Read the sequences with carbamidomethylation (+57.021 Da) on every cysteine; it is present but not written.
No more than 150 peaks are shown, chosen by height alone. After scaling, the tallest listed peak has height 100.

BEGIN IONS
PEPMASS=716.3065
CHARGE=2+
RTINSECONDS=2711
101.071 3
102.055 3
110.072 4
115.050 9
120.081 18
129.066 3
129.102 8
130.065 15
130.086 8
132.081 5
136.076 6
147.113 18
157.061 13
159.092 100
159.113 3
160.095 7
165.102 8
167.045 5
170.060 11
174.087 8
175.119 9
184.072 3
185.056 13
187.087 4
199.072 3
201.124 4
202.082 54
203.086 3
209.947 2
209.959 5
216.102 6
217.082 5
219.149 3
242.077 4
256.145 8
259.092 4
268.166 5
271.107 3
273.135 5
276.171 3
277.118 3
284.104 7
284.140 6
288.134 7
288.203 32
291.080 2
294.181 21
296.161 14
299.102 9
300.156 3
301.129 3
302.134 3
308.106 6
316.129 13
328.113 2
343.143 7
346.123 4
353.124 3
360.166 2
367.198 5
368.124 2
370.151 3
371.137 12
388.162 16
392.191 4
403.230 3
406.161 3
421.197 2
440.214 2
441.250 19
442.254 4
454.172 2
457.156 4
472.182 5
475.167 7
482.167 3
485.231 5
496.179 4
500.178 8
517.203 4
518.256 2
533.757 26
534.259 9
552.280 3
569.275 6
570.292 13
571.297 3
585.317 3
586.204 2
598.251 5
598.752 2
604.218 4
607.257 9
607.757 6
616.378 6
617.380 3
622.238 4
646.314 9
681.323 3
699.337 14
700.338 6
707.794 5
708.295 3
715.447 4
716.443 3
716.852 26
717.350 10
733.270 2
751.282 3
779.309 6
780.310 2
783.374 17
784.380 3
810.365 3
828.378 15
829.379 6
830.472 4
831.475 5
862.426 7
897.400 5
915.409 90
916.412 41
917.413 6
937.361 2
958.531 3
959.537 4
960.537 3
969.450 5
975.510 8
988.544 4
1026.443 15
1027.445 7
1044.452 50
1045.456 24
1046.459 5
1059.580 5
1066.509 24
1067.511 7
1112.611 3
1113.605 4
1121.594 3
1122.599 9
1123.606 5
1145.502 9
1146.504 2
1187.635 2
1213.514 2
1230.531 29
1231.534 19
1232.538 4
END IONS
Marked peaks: 147.113 (y1 +K) | 294.181 (y2 +F) | 441.250 (y3 +F) | 570.292 (y4 +E) | 699.337 (y5 +E) | 828.378 (y6 +E) | 915.409 (y7 +S) | 1044.452 (y8 +E) | 1230.531 (y9 +W) | 202.082 (b2 +SN) | 388.162 (b3 +W) | 517.203 (b4 +E) | 129.102 (y1-H2O) | 130.086 (y1-NH3) | 276.171 (y2-H2O) | 552.280 (y4-H2O) | 681.323 (y5-H2O) | 810.365 (y6-H2O) | 897.400 (y7-H2O) | 1026.443 (y8-H2O) | 1213.514 (y9-NH3) | 607.257 (y9-NH3++) | 184.072 (b2-H2O) | 185.056 (b2-NH3) | 370.151 (b3-H2O) | 371.137 (b3-NH3) | 500.178 (b4-NH3) | 174.087 (a2) | 360.166 (a3) | 707.794 (prec-NH3++) | 199.072 (internal ES-H2O) | 217.082 (internal ES) | 259.092 (internal EE) | 273.135 (internal NW-CO) | 277.118 (internal EF) | 288.134 (internal WE-CO) | 301.129 (internal NW) | 316.129 (internal WE) | 328.113 (internal ESE-H2O) | 346.123 (internal ESE) | 406.161 (internal EEF) | 475.167 (internal ESEE) | 102.055 (imm(E)) | 120.081 (imm(F)) | 159.092 (imm(W)) | 160.095 (imm(W) M+1) | 203.086 (b2 M+1) | 442.254 (y3 M+1) | 571.297 (y4 M+1) | 607.757 (y9-NH3++ M+1) | 700.338 (y5 M+1) | 708.295 (prec-NH3++ M+1) | 829.379 (y6 M+1) | 916.412 (y7 M+1) | 917.413 (y7 M+2) | 1027.445 (y8-H2O M+1) | 1045.456 (y8 M+1) | 1046.459 (y8 M+2) | 1231.534 (y9 M+1) | 1232.538 (y9 M+2)
Peptide: SNWESEEEFFK
Probability correct: 0.99
Modifications: none; Elemental formula: C65H86N14O23; Monoisotopic mass: 1430.5990 Da; Precursor error: -0.4 ppm; Residues whose order the peaks leave open: S1-N2

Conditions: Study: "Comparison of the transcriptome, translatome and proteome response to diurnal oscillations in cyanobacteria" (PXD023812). Origin (species): Synechocystis sp. PCC 6803 substr. GT-I. Conditions of this sample: strain: PCC 6803 substrain GT-I; material: cells; medium: BG-11; setting: turbidostat photobioreactor, artificial day-night light regime, 7% CO2. The peptides result from digestion with trypsin. Instrument = Q Exactive HF; fragmentation = HCD.